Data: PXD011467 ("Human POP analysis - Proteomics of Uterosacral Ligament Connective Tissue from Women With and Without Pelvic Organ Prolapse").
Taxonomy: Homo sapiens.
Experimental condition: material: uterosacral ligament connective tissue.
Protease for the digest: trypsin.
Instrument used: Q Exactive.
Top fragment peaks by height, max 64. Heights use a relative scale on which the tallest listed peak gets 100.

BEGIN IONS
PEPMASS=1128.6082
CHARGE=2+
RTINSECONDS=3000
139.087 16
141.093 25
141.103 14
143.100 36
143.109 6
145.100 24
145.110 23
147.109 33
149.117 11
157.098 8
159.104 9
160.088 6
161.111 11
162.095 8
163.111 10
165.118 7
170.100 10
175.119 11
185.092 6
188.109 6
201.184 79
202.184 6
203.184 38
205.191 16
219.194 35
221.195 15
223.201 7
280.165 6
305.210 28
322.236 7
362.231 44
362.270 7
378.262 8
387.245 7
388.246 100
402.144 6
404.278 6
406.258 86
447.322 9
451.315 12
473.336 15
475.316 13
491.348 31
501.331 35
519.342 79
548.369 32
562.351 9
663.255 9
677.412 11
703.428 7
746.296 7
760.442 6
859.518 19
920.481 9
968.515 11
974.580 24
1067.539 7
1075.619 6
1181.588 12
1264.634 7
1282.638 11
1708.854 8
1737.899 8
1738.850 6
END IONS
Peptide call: [iTRAQ8plex]-TLPSGC[Carbamidomethyl]FNTPSIEK[iTRAQ8plex]P
Assignment confidence: 99%
Mods: an iTRAQ 8-plex tag on the N-terminus, carbamidomethylation on C6 and an iTRAQ 8-plex tag on K14
Formula: C86[13C]14H162N24[15N]2O30S
Monoisotopic mass: 2255.2081 Da
Error: -2.8 ppm
Intensity explained: 37%
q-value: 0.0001
Protein match: Laminin subunit gamma-1 (LAMC1, P11047)
Organism: Homo sapiens
Observed mass: 2255.202 Da
Stretches of unproven order: P3-S4, P10-I12, K14-P15
Peak identities: b1 406.258, b2 519.342, b2-H2O 501.331, y2 548.369, a2 491.348, intact tag 305.210, y6 974.580, y5-H2O 859.518, b8 1181.588, y3 677.412, b9 1282.638, internal PSGC[Carbamidomethyl]FN 663.255, b6 920.481, a1 378.262, b13 1708.854, b7 1067.539, b4 703.428, b9-H2O 1264.634, internal PSGC[Carbamidomethyl] 402.144, y7 1075.619, b5 760.442